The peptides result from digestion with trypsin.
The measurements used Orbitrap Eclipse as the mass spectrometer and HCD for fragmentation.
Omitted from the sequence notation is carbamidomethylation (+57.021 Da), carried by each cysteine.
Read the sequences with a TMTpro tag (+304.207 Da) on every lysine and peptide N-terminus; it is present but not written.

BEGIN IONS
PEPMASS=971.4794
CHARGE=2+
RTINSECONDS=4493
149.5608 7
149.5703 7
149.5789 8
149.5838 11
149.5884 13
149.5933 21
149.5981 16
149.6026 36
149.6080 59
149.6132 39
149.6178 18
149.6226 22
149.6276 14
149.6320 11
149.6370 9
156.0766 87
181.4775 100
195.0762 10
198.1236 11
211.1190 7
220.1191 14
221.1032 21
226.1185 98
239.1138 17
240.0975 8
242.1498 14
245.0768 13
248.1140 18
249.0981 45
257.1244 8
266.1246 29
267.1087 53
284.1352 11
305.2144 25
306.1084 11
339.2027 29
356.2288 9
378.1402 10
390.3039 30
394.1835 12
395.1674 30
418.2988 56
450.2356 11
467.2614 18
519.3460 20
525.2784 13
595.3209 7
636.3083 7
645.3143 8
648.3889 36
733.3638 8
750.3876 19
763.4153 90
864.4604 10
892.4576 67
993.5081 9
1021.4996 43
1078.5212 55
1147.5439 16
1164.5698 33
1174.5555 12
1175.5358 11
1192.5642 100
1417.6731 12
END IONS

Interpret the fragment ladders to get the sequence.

Precursor neutral mass is 1940.944 Da (m/z 971.4794, charge state 2+).

With water plus a proton (19.018) as the starting point, the y ladder from the C-terminus reads:
y1 156.0766: +137.0588 = H
y2 284.1352: +128.0586 = Q
y4 525.2784: +241.1432 = a gap consistent with L/I + Q
y6 750.3876: +225.1092 = a gap consistent with P + Q
Whole peptide (MH+) minus the last y ion: 1191.56 = an unresolved gap

Here is the b series, read from the N-terminus and starting from a proton (1.007):
b1 418.2988: +417.2915 = L/I with the terminal +304.21
b2 519.3460: +101.0472 = T
b3 648.3889: +129.0429 = E
b4 763.4153: +115.0264 = D
b5 892.4576: +129.0423 = E
b6 1021.4996: +129.0420 = E
b7 1078.5212: +57.0216 = G
b8 1192.5642: +114.0430 = N
b10 1417.6731: +225.1089 = a gap consistent with P + Q

Sequence with mass gaps: LTEDEEGN{225.1089}{241.1432}QH. Any L could be I.

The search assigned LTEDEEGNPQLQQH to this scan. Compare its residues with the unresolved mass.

Gap 225.1089 -> PQ (225.111)
Gap 241.1432 -> LQ (241.143)
Whole peptide: calculated 1940.940 Da, measured 1940.944.

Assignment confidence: 99%
Annotation: 156.0766 is y1, 284.1352 is y2, 525.2784 is y4, 750.3876 is y6, 418.2988 is b1, 519.3460 is b2, 648.3889 is b3, 763.4153 is b4, 892.4576 is b5, 1021.4996 is b6, 1078.5212 is b7, 1192.5642 is b8, 1417.6731 is b10, 266.1246 is y2-H2O, 267.1087 is y2-NH3, 394.1835 is y3-H2O, 395.1674 is y3-NH3, 636.3083 is y5-NH3, 733.3638 is y6-NH3, 1174.5555 is b8-H2O, 1175.5358 is b8-NH3, 390.3039 is a1, 864.4604 is a5, 993.5081 is a6, 1164.5698 is a8, 198.1236 is PQ-CO internal, 226.1185 is PQ internal, 242.1498 is QL internal, 245.0768 is ED internal, 257.1244 is QQ internal, 339.2027 is PQL internal, 467.2614 is PQLQ internal, 595.3209 is PQLQQ internal, 305.2144 is tag ion